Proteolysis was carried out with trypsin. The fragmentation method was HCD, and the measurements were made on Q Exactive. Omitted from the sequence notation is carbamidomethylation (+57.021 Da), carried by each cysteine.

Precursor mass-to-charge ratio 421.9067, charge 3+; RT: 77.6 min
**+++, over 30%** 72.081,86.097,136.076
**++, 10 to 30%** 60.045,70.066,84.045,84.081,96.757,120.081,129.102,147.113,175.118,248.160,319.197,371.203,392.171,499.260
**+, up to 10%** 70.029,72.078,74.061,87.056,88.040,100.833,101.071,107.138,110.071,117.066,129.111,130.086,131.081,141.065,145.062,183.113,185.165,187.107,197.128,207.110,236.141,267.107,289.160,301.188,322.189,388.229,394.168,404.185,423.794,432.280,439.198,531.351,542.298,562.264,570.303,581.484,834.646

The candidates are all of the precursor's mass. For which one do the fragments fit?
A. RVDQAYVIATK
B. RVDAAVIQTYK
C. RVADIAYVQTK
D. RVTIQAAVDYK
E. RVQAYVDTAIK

Answer: A

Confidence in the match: 99%
Ion assignments:
147.113  y1
74.061  y1(2+)
248.160  y2
319.197  y3
432.280  y4
531.351  y5
371.203  b3
499.260  b4
570.303  b5
129.102  y1-H2O
130.086  y1-NH3
301.188  y3-H2O
120.081  b2-NH3(2+)
72.081  imm. V
84.045  imm. Q-NH3
84.081  imm. K-NH3
86.097  imm. L/I
88.040  imm. D
101.071  imm. Q
136.076  imm. Y